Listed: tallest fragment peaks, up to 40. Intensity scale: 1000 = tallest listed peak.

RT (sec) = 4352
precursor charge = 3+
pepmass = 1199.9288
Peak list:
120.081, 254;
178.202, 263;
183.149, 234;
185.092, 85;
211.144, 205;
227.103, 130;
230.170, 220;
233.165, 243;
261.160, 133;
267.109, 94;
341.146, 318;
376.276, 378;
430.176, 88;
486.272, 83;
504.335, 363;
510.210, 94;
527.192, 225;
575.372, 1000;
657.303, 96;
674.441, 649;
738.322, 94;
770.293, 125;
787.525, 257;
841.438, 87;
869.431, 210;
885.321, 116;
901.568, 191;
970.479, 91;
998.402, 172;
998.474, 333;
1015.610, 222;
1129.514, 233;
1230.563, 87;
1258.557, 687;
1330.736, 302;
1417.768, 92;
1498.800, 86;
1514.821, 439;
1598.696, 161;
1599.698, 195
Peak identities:
120.081	imm. F
183.149	internal-PL-CO
185.092	internal-PS
211.144	internal-PL
227.103	internal-EP
230.170	intact tag
233.165	a2
261.160	b2
267.109	internal-HE
341.146	internal-PEN
376.276	y1
430.176	internal-PSMN
486.272	internal-PLFQ
504.335	y2
510.210	internal-GWHE
527.192	internal-HEME
575.372	y3
657.303	internal-PSMNNL
674.441	y4
787.525	y5
841.438	a7
869.431	b7
901.568	y6
970.479	a8
998.474	b8
1015.610	y7
1129.514	b9
1230.563	a10
1258.557	b10
1330.736	y10
1417.768	y11
1514.821	y12
1598.696	b13
1599.698	b13 13C
Peptide call: FILDGWHEMEPENPLFQPSPSMNNLVAQK(+229.16) (prob. 0.99)
Modified residues: a TMT 6/10/11-plex tag on K29
Chemical formula: C160[13C]4H246N39[15N]O47S2
Calculated monoisotopic mass: 3596.7635 Da
Matched intensity: 91%
Organism: Mus musculus

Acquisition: Taxon: Mus musculus. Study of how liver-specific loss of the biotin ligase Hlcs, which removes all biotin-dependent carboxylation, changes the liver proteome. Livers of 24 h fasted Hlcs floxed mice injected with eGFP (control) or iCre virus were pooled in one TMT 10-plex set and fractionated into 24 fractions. Enzyme used for proteolysis: trypsin. Acquisition: HCD on Orbitrap Fusion Lumos.